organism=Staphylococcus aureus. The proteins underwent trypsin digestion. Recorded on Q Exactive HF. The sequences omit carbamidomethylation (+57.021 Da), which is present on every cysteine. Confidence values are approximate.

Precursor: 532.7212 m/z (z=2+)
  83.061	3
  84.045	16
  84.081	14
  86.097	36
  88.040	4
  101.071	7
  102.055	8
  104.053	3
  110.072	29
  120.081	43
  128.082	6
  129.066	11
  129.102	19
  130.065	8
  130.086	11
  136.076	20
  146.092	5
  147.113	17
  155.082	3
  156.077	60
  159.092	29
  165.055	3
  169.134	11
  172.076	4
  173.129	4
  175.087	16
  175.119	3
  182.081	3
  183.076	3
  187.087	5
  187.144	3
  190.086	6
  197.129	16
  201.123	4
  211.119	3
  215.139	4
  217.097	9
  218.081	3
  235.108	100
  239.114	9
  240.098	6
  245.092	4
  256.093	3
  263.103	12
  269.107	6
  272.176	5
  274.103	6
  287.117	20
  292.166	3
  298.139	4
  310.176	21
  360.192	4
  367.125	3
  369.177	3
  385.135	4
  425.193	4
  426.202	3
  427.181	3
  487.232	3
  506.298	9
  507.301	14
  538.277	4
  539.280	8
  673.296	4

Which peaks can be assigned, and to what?
E-H2O immonium at 84.045, L/I immonium at 86.097, a1 at 88.040, E immonium at 102.055, M immonium at 104.053, H immonium at 110.072, F immonium at 120.081, y1 at 156.077, int. SL-CO at 173.129, int. SL at 201.123, a2 at 235.108, b2-H2O at 245.092, int. ADS-H2O at 256.093, b2 at 263.103, y2-H2O at 269.107, int. ADS at 274.103, y2 at 287.117, y4 at 487.232, y6 at 673.296

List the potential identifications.
DFEADSLMH (prob. 98%)